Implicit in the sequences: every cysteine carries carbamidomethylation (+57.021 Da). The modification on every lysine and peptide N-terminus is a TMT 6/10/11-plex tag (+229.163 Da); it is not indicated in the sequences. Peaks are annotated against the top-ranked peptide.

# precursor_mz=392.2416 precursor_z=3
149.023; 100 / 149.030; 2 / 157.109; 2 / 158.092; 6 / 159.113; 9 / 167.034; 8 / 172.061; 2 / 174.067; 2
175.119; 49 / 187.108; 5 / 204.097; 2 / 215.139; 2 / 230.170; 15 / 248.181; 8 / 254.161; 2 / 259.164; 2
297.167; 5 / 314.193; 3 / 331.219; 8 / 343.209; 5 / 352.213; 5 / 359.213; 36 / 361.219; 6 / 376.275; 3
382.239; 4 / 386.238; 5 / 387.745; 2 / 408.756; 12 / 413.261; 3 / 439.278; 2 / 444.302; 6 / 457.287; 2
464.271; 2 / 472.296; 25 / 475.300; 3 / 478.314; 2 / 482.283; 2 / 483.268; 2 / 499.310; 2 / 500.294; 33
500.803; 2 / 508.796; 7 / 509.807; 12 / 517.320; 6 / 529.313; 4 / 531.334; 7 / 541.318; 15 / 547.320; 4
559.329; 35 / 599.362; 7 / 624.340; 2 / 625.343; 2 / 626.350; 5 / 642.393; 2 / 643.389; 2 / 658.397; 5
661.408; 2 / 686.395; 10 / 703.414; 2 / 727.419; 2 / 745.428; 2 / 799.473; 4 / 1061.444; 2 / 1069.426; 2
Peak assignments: y1 = 175.119; y2 = 331.219; y4 = 517.320; y4++ = 259.164; y6 = 703.414; y6++ = 352.213; y7++ = 408.756; b1 = 359.213; b2 = 472.296; b3 = 559.329; b4 = 658.397; b5 = 745.428; b7++ = 500.803; y1-H2O = 157.109; y1-NH3 = 158.092; y2-NH3 = 314.193; y3-NH3 = 413.261; y4-H2O = 499.310; y4-NH3 = 500.294; y5-NH3 = 599.362; y6-NH3 = 686.395; y6-H2O++ = 343.209; y7-NH3 = 799.473; b3-H2O = 541.318; b5-H2O = 727.419; a2 = 444.302; a3 = 531.334; prec-H2O+++ = 386.238; internal SV-CO = 159.113; internal SV = 187.108; whole tag = 230.170
Putative IDs:
1. ELSVSVRR (prob. 0.99)
Modified residues: only the fixed ones
Formula: C47[13C]4H92N15[15N]O15
Precursor error: -0.2 ppm
Intensity explained: 61%
Bonds covered: 7 of 7
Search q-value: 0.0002
Protein's organism: Homo sapiens
Order not fixed by the main ion series: none

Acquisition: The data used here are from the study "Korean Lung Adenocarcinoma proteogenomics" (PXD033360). The sample under study is from Homo sapiens. Recorded for this sample: material: lung tissue; clinical group: never-smoker lung adenocarcinoma without EGFR or ALK alteration; extract: tryptic peptides, high-pH reversed-phase fraction, global proteome; fraction: 16. Digestion: trypsin. Instrument: Q Exactive (fragmentation by HCD).